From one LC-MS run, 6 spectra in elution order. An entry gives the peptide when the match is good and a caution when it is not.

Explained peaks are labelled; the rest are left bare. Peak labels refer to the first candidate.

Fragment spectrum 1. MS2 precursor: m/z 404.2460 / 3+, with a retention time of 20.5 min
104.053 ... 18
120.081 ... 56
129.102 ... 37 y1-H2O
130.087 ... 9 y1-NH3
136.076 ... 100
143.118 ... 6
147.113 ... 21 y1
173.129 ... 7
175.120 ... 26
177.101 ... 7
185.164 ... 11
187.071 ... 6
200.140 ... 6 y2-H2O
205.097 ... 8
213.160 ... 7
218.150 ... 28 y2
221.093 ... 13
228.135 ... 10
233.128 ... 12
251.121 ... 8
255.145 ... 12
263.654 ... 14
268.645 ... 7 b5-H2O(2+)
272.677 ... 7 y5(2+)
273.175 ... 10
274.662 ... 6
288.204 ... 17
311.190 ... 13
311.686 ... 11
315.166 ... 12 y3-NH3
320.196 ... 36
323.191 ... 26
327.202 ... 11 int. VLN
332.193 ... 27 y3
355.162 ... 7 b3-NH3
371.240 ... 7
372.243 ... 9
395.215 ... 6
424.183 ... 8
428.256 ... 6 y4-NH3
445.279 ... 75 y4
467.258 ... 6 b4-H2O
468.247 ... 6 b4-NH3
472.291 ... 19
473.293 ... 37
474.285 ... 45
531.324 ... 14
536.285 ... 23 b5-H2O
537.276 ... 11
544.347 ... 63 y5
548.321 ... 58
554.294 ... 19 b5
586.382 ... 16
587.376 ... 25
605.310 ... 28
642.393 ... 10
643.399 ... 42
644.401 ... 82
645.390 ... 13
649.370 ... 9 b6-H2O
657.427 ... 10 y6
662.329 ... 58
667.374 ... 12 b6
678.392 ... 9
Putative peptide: QKDLS(-h2o)IVLNAK
Confidence: fairly high
Modifications: dehydration on S5
Bond coverage: 6 of 10

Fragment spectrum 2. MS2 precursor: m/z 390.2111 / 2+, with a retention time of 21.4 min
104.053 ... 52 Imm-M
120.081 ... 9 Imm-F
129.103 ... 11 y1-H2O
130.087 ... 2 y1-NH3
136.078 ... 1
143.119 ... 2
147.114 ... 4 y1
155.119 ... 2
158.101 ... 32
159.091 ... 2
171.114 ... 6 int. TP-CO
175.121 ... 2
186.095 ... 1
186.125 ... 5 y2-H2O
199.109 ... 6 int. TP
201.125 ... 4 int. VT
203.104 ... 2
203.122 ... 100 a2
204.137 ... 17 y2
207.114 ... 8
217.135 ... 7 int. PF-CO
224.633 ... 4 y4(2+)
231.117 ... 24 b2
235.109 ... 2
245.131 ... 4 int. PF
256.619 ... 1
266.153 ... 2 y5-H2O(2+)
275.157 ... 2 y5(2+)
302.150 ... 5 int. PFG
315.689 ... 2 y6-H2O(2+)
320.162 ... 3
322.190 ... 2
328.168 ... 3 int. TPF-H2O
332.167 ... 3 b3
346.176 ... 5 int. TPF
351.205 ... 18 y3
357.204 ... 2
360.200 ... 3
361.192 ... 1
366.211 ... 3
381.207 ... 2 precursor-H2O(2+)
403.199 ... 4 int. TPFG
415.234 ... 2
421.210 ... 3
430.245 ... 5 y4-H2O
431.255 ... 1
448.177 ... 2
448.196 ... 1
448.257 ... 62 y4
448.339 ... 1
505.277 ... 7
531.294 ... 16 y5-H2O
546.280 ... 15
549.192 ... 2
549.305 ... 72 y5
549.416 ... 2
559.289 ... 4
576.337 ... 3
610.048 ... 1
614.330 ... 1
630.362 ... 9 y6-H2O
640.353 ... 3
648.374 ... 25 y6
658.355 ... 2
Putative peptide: MVTPFGK
Confidence: high
Modifications: none
Bond coverage: 6 of 6

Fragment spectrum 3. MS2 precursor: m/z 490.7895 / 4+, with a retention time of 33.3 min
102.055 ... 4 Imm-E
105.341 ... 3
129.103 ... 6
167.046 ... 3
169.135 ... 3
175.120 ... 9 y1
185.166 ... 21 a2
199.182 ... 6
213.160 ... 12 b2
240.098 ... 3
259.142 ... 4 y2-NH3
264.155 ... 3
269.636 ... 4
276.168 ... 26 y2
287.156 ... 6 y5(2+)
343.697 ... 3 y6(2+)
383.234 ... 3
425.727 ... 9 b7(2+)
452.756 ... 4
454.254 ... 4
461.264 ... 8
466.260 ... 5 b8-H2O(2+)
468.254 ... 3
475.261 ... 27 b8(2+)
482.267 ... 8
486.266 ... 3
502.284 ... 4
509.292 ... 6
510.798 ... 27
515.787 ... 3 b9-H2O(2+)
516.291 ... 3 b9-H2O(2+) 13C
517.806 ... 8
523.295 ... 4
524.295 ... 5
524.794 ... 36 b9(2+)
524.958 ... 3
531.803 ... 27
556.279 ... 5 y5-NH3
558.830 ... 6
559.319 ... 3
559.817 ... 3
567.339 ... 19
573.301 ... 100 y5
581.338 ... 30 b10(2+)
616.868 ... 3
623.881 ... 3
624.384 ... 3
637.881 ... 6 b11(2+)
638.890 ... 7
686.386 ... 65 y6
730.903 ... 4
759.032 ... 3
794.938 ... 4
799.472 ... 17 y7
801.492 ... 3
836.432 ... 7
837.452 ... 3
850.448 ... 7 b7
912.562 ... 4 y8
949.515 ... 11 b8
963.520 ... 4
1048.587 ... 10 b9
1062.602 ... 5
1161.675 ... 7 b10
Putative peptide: LVEHKQDVVILLDS(-h2o)ITR
Confidence: low
Alternative assignments: LVEHKQDVVILLD(-h2o)SITR (low)

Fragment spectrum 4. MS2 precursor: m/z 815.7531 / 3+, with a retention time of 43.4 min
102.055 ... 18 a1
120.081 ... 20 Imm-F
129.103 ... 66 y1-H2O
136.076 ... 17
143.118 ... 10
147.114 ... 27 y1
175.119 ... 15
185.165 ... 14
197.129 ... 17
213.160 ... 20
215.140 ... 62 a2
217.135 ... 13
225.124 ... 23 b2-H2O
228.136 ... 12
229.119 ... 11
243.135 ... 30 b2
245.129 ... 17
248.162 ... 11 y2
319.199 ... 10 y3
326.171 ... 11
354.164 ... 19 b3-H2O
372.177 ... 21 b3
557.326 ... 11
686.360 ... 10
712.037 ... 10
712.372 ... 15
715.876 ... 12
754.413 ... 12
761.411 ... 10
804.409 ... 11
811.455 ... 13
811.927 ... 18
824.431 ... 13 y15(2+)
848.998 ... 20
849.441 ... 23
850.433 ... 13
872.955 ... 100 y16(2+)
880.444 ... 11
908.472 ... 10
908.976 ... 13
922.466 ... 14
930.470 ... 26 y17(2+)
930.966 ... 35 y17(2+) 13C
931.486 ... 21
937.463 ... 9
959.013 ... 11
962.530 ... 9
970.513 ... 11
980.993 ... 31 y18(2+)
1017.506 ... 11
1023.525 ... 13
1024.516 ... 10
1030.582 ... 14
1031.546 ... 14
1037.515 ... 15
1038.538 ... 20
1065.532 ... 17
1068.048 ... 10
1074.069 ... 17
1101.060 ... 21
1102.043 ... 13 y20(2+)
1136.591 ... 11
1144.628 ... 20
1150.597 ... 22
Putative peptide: EIELTDPFEN(-nh3)MGAQLVKEVATK
Confidence: very low
Alternative assignments: EIELTDPFENMGAQ(-nh3)LVKEVATK (very low)

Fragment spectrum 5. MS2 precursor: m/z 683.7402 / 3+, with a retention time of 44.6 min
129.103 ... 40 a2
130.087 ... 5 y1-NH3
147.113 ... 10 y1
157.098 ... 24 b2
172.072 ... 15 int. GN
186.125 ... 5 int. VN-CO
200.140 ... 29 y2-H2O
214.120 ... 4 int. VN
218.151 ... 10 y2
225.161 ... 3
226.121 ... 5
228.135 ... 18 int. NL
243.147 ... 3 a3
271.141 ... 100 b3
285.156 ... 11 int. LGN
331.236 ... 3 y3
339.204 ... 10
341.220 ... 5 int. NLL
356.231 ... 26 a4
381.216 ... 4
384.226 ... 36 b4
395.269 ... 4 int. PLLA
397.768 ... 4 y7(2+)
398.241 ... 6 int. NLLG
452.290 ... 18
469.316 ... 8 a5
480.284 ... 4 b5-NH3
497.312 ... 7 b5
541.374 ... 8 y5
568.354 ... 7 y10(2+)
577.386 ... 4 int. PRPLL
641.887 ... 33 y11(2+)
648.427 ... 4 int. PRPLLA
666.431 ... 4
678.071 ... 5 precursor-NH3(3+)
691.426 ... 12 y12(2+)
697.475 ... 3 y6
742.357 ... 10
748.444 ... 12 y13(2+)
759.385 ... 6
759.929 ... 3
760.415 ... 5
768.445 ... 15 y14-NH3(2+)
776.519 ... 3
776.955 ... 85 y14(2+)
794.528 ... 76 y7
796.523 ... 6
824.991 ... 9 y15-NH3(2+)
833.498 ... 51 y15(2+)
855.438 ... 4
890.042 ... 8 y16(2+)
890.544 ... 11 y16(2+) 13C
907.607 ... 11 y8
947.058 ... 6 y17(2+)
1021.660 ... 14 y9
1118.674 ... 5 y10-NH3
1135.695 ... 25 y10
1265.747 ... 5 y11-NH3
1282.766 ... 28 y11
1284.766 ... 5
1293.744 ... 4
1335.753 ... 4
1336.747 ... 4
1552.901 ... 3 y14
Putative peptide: GVNLLGNVFNNIPRPLLAK
Confidence: high
Modifications: none
Bond coverage: 16 of 18

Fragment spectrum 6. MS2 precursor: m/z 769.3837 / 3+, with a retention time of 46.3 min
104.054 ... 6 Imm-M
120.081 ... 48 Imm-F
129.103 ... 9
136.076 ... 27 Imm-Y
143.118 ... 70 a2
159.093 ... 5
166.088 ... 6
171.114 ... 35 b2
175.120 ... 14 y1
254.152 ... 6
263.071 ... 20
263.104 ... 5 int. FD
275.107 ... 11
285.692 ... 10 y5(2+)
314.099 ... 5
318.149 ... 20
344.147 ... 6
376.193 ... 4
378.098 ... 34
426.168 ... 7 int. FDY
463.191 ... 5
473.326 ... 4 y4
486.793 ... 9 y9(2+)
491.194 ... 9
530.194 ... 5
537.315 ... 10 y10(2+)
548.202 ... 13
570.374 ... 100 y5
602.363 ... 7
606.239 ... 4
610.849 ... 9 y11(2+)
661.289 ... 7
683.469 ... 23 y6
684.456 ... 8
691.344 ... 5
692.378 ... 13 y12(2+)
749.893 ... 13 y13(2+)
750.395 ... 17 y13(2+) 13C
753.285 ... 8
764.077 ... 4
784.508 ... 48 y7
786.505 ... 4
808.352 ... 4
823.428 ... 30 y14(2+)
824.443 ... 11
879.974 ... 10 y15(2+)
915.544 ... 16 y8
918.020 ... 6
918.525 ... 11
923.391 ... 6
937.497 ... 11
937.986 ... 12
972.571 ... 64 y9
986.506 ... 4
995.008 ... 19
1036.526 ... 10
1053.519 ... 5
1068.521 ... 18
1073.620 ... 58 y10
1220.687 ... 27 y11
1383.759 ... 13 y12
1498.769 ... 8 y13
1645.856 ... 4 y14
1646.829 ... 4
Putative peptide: AVMDELFDYFTGMTLPAKVR via the M+2 peak
Confidence: fairly high
Modifications: none
Bond coverage: 14 of 19

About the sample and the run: Sample: Desulfofundulus sp. TPOSR. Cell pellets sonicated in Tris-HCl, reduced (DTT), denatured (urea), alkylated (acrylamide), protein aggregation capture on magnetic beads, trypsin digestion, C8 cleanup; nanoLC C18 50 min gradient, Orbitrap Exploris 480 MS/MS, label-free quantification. Experimental condition: strain: TPOSR (DSM 110707); genome: GCF_011393055.1; material: cells; treatment: lactate (20 mM) as electron donor; time: mid-exponential phase. Protein digestion was performed with trypsin. Instrument: Orbitrap Exploris 480; fragmentation: HCD.